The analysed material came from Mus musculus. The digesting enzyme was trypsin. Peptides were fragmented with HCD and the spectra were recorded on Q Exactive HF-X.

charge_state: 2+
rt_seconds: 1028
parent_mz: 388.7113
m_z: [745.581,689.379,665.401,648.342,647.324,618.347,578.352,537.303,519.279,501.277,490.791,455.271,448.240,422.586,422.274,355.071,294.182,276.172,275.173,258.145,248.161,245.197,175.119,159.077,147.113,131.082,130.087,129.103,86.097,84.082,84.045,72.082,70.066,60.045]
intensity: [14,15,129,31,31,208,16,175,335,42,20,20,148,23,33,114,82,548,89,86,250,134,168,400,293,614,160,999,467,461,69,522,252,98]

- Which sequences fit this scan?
  SAVAAETK (very strong, 99%)

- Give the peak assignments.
  60.045 a1; 72.082 imm. V; 84.045 imm. E-H2O; 84.082 imm. K-NH3; 129.103 y1-H2O; 130.087 y1-NH3; 131.082 a2; 147.113 y1; 159.077 b2; 248.161 y2; 258.145 b3; 448.240 y4; 519.279 y5; 618.347 y6; 689.379 y7

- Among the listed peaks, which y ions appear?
  y1, y2, y4, y5, y6 and y7.

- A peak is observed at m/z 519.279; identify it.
  The peak at m/z 519.279 belongs to y5, i.e. the last 5 residues (AAETK), charge 1+.

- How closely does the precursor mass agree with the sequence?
  The computed m/z is 388.7111; the error is therefore +0.6 ppm.